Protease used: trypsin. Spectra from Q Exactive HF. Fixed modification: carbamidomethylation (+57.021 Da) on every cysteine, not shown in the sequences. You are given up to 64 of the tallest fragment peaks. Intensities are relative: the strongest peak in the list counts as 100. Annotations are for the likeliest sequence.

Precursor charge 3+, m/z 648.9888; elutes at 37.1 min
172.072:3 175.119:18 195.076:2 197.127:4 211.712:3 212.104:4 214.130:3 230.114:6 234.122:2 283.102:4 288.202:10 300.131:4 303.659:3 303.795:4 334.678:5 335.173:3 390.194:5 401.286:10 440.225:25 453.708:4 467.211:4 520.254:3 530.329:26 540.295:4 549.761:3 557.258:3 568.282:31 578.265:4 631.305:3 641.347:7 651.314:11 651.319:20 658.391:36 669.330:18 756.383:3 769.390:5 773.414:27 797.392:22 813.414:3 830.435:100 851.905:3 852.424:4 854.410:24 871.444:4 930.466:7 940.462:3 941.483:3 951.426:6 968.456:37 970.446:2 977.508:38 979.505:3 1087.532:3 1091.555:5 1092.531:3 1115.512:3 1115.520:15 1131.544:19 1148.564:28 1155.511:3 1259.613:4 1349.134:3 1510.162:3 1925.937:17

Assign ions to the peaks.
172.072 → GN internal
175.119 → y1
212.104 → b4-NH3^2
214.130 → b2
230.114 → QT internal
288.202 → y2
300.131 → QGN internal
335.173 → b6^2
390.194 → b7-H2O^2
401.286 → y3
440.225 → b4
530.329 → y4
568.282 → b5
578.265 → b11-NH3^2
651.319 → b6-H2O
658.391 → y5
669.330 → b6
756.383 → y6-NH3
769.390 → a7
773.414 → y6
797.392 → b7
813.414 → y7-NH3
830.435 → y7
854.410 → b8
940.462 → a9
951.426 → b9-NH3
968.456 → b9
977.508 → y8
1087.532 → a10
1091.555 → y9
1115.520 → b10
1131.544 → y10-NH3
1148.564 → y10
1155.511 → b11-NH3

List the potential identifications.
- RGPEQTQGNFGDQELIR, 0.99